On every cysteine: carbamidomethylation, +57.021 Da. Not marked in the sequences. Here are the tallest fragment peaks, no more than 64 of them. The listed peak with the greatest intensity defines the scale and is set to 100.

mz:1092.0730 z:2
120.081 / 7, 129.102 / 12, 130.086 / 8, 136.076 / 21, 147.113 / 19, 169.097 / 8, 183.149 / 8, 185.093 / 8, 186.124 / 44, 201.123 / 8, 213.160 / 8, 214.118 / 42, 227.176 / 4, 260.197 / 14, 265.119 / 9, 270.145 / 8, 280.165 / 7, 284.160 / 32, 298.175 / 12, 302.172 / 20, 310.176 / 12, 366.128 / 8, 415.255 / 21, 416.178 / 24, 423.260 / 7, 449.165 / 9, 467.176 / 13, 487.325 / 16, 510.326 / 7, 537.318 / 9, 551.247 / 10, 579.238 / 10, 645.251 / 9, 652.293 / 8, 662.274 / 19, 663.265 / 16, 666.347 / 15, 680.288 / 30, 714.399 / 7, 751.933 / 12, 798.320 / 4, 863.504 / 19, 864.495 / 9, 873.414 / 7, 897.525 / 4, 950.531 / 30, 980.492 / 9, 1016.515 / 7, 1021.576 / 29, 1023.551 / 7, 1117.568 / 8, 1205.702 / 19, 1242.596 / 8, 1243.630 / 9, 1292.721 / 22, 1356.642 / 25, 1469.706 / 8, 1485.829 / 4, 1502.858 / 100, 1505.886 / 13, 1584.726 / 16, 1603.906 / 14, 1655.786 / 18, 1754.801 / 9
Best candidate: NVSDYTPLSLAASGGYVNIIK isolated at M+1
Match probability: 90%
PTMs: none
Molecular formula: C98H156N24O32
Share of listed intensity explained: 63%
Measured neutral mass: 2182.131 Da (M+1 peak)
Stretches of unproven order: N1-V2, S3-D4, P7-L8, L10-A11, G14-V17, N18-I19
Annotation: {"y15": 1502.858, "a2": 186.124, "b2": 214.118, "y9": 950.531, "b6": 680.288, "y10": 1021.576, "b4": 416.178, "y13": 1292.721, "immonium Y": 136.076, "y8": 863.504, "y12": 1205.702, "y1": 147.113, "b6-H2O": 662.274, "y4": 487.325, "b6-NH3": 663.265, "y16": 1603.906, "y2": 260.197, "internal SDYT": 467.176, "internal PLS": 298.175, "y1-H2O": 129.102, "y15++": 751.933, "a5": 551.247, "b5": 579.238, "internal YT": 265.119, "y1-NH3": 130.086, "internal LS": 201.123, "a6": 652.293, "internal SDY": 366.128, "internal PLS-H2O": 280.165, "y15-NH3": 1485.829, "internal II": 227.176}

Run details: The biological source of the sample is Homo sapiens. Recorded for this sample: material: cell line; strain: A2780. Cleavage enzyme: trypsin. Fragmentation technique: HCD.